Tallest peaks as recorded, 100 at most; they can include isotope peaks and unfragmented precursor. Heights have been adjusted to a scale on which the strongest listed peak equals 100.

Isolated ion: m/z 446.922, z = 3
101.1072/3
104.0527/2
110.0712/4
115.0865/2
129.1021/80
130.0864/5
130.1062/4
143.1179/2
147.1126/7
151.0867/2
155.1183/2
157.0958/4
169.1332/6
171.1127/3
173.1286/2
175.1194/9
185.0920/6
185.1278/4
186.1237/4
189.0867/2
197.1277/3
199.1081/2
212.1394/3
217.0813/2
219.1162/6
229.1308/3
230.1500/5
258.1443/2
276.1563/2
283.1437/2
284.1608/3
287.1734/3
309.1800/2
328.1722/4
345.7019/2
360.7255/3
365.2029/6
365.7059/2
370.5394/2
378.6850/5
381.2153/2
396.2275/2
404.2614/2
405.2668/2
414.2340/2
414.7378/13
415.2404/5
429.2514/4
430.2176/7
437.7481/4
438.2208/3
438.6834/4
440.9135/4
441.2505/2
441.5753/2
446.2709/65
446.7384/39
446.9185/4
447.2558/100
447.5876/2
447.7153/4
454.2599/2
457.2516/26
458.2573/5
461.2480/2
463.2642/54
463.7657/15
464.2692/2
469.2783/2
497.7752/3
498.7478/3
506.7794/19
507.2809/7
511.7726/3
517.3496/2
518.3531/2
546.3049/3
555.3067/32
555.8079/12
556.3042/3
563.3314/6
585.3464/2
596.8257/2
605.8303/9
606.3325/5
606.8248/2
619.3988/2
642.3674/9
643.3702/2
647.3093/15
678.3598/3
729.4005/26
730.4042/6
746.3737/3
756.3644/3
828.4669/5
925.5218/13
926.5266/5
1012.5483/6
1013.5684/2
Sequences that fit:
  KTPSPVSGKPNAR [99%]
Mods: none; Elemental formula: C57H99N19O18; Theoretical neutral mass: 1337.7415 Da; Protein match: Uncharacterized protein (Amuc_0919, B2UQL6); Protein positions: 93-105; Residues whose order the peaks leave open: P10-A12
Fragment assignments: 101.11 (a1), 157.10 (int. PS-CO), 169.13 (int. PV-CO), 175.12 (y1), 185.09 (int. PS), 186.12 (int. GK), 197.13 (int. PV), 199.11 (b4-NH3^2+), 212.14 (b2-H2O), 229.13 (y4^2+), 230.15 (b2), 284.16 (int. SPV), 365.20 (y7^2+), 365.71 (y7^2+ isotope), 370.54 (y11^3+), 381.22 (int. PSPV), 396.23 (b4-H2O), 414.23 (b4), 414.74 (y8^2+), 415.24 (y8^2+ isotope), 440.91 (parent-H2O^3+), 441.25 (parent-H2O^3+ isotope), 446.92 (parent^3+), 454.26 (y9-H2O^2+), 457.25 (y4), 458.26 (y4 isotope), 463.26 (y9^2+), 463.77 (y9^2+ isotope), 464.27 (y9^2+ 2nd isotope), 469.28 (int. PVSGK), 497.78 (y10-H2O^2+), 506.78 (y10^2+), 507.28 (y10^2+ isotope), 546.30 (y11-H2O^2+), 555.31 (y11^2+), 555.81 (y11^2+ isotope), 556.30 (y11^2+ 2nd isotope), 585.35 (y5), 596.83 (y12-H2O^2+), 605.83 (y12^2+), 606.33 (y12^2+ isotope), 642.37 (y6), 643.37 (y6 isotope), 729.40 (y7), 730.40 (y7 isotope), 828.47 (y8), 925.52 (y9), 926.53 (y9 isotope), 1012.55 (y10)

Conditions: Species: Akkermansia muciniphila ATCC BAA-835. Cell pellets lysed by sonication in Tris buffer, proteins reduced, alkylated and trypsin digested; peptides analysed by nanoLC-MS/MS on an nLC1000 with an Orbitrap Exploris 480. Conditions of this sample: strain: MucT (ATCC BAA-835); material: cells; medium: basal medium; treatment: vehicle control; time: 12 h. The digesting enzyme was trypsin. The fragmentation method was HCD, and the measurements were made on Orbitrap Exploris 480.